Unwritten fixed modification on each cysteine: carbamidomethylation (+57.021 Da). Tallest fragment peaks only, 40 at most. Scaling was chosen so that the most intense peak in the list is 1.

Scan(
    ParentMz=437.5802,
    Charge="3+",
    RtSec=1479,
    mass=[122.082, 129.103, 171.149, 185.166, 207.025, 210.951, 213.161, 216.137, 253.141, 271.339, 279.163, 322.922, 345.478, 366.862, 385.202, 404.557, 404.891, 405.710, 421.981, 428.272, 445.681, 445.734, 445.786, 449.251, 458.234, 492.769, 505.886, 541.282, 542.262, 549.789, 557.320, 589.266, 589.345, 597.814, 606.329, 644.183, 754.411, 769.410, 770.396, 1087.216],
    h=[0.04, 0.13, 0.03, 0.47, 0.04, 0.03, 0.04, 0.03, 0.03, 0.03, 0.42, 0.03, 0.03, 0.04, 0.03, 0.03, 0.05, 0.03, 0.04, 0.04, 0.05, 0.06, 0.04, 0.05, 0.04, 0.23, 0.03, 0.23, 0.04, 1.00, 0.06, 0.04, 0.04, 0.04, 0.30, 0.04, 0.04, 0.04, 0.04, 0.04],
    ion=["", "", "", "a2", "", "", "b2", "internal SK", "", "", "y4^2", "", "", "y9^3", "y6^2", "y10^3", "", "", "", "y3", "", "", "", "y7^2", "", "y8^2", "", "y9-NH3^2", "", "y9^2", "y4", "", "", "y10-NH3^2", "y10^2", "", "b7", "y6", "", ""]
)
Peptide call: VINSKPDERPR
Assignment confidence: 0.99
Elemental formula: C55H95N19O18; Monoisotopic mass: 1309.7102 Da; Backbone bonds with an ion: 7 of 10; Source protein: Reticulophagy regulator 1 (RETREG1, Q9H6L5); Position in protein: 156-166; Protein's organism: Homo sapiens; Measured neutral mass: 1309.719 Da

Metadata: Derived from Homo sapiens. Ions fragmented via HCD.